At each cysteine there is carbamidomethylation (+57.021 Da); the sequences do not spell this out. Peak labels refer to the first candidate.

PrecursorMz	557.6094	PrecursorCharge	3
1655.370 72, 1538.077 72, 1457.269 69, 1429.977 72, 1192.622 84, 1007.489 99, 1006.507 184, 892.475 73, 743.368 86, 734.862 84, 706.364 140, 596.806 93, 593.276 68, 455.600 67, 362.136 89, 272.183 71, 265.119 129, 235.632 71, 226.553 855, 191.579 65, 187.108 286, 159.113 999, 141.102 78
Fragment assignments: 159.113 -> a_2, 187.108 -> b_2, 593.276 -> y_5, 596.806 -> y_11++, 706.364 -> y_6, 1006.507 -> y_9
Best hit: SVEYSVDGKLTDTEK 0.90
PTMs: none; Monoisotopic mass: 1669.8047 Da; Mass error: +1.0 ppm; Share of listed intensity explained: 45%; Cleavages seen: 5 of 14; Species: Fervidobacterium pennivorans; Measured neutral mass: 1669.806 Da; Order taken from the database: S1-V2, E3-Y4, S5-V6, D7-K9, T11-K15

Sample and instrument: The sample was obtained from Fervidobacterium pennivorans DSM 9078. Sample details: strain: DSM 9078; genome: CP003260. The proteins were cleaved with trypsin. The measurements were made on Orbitrap Exploris 480.